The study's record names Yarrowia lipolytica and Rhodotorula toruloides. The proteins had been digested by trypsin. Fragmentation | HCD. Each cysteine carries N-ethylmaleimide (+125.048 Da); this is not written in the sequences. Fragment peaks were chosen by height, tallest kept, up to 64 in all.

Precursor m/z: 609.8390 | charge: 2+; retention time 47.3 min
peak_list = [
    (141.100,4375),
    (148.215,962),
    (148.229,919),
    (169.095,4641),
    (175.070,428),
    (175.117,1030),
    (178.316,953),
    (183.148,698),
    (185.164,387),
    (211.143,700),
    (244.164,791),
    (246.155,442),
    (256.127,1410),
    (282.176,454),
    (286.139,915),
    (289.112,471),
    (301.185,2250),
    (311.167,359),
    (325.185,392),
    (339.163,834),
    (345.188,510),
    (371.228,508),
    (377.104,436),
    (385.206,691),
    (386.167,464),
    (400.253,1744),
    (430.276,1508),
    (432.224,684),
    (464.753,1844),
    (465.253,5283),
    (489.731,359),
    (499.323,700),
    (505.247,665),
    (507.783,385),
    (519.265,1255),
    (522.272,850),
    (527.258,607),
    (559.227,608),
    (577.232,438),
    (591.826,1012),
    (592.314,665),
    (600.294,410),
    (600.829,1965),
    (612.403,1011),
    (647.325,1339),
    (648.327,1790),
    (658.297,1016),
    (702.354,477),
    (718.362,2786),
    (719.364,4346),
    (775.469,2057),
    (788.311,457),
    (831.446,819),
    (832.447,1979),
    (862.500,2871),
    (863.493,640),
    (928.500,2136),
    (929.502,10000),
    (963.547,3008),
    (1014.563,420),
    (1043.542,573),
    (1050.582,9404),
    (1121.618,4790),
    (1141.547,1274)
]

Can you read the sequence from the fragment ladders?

Charge 2+ and m/z 609.8390 put the neutral mass of the precursor at 1217.663 Da.

Reading the y ions from the C-terminus, with water plus a proton (19.018) as the start:
y2 244.164: +225.146 = possibly K + P (order not shown)
y3 301.185: +57.021 = G
y4 400.253: +99.068 = V
y5 499.323: +99.070 = V
y6 612.403: +113.080 = L/I
y7 775.469: +163.066 = Y
y8 862.500: +87.031 = S
y9 963.547: +101.047 = T
y10 1050.582: +87.035 = S
y11 1121.618: +71.036 = A
Last y -> MH+ (whole peptide): 97.05 = P

The b series goes from the N-terminus, and its starting value is a proton (1.007):
b2 169.095: +168.088 = possibly A + P (order not shown)
b3 256.127: +87.032 = S

That gives PASTSYLVVG<gap 225.146>; these steps do not settle the rest. Any L could be I.

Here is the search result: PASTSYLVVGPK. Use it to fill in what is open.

PK accounts for the 225.146 gap (calc. 225.148).
Calculated mass 1217.666 Da; observed 1217.663 Da.

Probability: 99%
Peak annotations: a(2) (141.100) | b(2) (169.095) | y(2) (244.164) | b(3) (256.127) | y(3) (301.185) | b(4)-H2O (339.163) | y(4) (400.253) | y(5) (499.323) | parent-H2O++ (600.829) | y(6) (612.403) | y(7) (775.469) | y(8) (862.500) | y(9) (963.547) | y(10) (1050.582) | y(11) (1121.618)